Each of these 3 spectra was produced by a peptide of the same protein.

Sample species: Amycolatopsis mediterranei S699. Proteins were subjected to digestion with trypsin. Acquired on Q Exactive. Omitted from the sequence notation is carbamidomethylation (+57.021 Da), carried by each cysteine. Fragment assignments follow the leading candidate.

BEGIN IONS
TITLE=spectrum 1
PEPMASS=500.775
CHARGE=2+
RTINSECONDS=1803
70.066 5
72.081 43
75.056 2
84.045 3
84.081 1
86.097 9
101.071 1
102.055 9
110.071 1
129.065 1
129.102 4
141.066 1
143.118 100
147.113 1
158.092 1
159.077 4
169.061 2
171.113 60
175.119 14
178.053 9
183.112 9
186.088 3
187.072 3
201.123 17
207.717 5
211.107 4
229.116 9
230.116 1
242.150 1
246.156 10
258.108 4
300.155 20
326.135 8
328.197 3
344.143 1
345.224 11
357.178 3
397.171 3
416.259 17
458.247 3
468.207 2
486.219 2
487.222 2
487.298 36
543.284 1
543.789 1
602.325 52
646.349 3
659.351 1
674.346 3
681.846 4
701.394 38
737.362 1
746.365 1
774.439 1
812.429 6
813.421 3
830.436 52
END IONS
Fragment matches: 175.119 y1 | 246.156 y2 | 345.224 y3 | 416.259 y4 | 487.298 y5 | 602.325 y6 | 701.394 y7 | 830.436 y8 | 171.113 b2 | 300.155 b3 | 158.092 y1-NH3 | 328.197 y3-NH3 | 812.429 y8-H2O | 143.118 a2 | 159.077 int DA-CO | 187.072 int DA | 201.123 int VE-CO | 211.107 int VE-H2O | 229.116 int VE | 242.150 int AAV | 258.108 int DAA | 326.135 int EVD-H2O | 344.143 int EVD | 357.178 int VDAA | 72.081 imm(V) | 84.045 imm(E-H2O) | 102.055 imm(E)
Putative IDs:
1) AVEVDAAVAR [near certain]

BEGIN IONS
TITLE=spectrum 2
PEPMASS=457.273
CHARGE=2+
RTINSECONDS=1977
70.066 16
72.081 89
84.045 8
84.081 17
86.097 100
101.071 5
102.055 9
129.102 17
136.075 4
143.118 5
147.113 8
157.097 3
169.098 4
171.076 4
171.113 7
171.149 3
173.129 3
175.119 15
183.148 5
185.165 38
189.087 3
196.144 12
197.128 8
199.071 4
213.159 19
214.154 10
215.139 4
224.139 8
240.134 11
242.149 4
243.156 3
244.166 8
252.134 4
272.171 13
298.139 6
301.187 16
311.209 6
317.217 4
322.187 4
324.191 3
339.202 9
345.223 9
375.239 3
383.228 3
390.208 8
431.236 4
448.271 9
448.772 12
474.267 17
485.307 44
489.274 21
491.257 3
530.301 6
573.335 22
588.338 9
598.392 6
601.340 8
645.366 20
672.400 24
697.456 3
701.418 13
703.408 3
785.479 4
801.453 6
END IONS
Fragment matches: 175.119 y1 | 345.223 y3 | 474.267 y4 | 573.335 y5 | 672.400 y6 | 785.479 y7 | 242.149 b2 | 224.139 b2-H2O | 324.191 b3-NH3 | 101.071 a1 | 214.154 a2 | 448.271 precursor-H2O^2 | 143.118 int AV-CO | 171.113 int AV | 185.165 int LV-CO | 213.159 int LV | 72.081 imm(V) | 84.045 imm(E-H2O) | 86.097 imm(L/I) | 102.055 imm(E)
Putative IDs:
1) QLVVEAVR [very likely]
Likely also present: ESVIPAAVK, 2+, precursor 457.27. Ions: 147.113 y1 | 317.217 y3 | 485.307 y5 | 598.392 y6 | 697.456 y7

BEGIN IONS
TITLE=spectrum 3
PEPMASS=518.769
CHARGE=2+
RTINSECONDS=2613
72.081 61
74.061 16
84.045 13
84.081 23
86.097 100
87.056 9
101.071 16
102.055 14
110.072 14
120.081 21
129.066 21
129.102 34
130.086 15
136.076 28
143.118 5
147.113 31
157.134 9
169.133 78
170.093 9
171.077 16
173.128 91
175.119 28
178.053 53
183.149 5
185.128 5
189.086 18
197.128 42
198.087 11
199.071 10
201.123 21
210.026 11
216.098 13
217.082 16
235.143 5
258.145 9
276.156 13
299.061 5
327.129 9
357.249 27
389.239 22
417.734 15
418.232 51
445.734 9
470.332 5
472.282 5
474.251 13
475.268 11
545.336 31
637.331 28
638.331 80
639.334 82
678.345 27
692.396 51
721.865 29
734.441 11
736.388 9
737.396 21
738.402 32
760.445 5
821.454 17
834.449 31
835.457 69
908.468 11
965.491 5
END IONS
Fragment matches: 147.113 y1 | 276.156 y2 | 389.239 y3 | 545.336 y5 | 692.396 y6 | 908.468 y8 | 965.491 y9 | 129.066 b2 | 216.098 b3 | 129.102 y1-H2O | 130.086 y1-NH3 | 258.145 y2-H2O | 445.734 y8-H2O^2 | 474.251 y9-H2O^2 | 198.087 b3-H2O | 327.129 b4-H2O | 101.071 a2 | 72.081 imm(V) | 84.045 imm(E-H2O) | 84.081 imm(K-NH3) | 86.097 imm(L/I) | 102.055 imm(E) | 120.081 imm(F)
Putative IDs:
1) AGSEFGVLEK [near certain]

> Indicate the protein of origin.
Dihydrofolate synthase/folylpolyglutamate synthase (RAM_34460, A0A9R0P337).

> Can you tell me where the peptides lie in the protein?
AVEVDAAVAR (317-326), AGSEFGVLEK (327-336), QLVVEAVR (388-395).

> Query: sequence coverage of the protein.
Coverage 5% (28/551 residues).